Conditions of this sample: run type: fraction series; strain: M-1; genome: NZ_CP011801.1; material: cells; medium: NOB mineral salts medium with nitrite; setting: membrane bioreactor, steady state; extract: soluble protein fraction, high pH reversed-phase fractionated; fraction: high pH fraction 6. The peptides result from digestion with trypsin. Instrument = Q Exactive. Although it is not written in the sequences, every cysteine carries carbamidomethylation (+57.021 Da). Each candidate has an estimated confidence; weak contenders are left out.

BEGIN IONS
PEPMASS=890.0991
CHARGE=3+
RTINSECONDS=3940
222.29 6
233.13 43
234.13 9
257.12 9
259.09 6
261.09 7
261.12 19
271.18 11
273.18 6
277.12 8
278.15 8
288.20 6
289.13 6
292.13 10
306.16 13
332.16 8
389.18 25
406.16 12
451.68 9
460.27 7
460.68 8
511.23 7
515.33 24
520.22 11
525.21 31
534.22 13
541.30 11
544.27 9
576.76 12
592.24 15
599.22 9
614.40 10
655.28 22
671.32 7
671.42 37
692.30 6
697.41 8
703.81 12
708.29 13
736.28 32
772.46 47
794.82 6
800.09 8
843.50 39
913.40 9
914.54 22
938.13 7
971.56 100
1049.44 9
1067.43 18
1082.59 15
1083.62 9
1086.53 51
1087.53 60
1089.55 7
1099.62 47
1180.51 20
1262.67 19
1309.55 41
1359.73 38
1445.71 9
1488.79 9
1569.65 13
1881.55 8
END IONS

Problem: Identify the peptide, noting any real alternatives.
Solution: MESHNHPSFIEPYQGAATGVGGILR (0.99)

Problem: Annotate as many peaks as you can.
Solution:
  233.13 int PY-CO
  257.12 int QGA
  261.09 b2
  261.12 int PY
  271.18 y2-NH3
  288.20 y2
  292.13 int YQ
  332.16 int PSF
  389.18 int PYQ
  451.68 b8-H2O 2+
  460.68 b8 2+
  515.33 y5
  525.21 b9-H2O 2+
  534.22 b9 2+
  541.30 y12-H2O 2+
  599.22 b5
  614.40 y6
  655.28 b11 2+
  671.42 y7
  703.81 b12 2+
  736.28 b6
  772.46 y8
  843.50 y9
  913.40 b16 2+
  914.54 y10
  971.56 y11
  1049.44 b9-H2O
  1067.43 b9
  1082.59 y12-NH3
  1099.62 y12
  1180.51 b10
  1262.67 y13
  1309.55 b11
  1359.73 y14
  1488.79 y15
  1569.65 b13

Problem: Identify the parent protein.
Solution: Phosphoribosylformylglycinamidine synthase subunit PurL (purL, A0A0K2G9U4), residues 87 to 111.

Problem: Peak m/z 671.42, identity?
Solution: You are looking at y7 at m/z 671.42, which corresponds to the last 7 residues (GVGGILR), charge 1+.

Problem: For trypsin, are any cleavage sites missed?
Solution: No site was missed.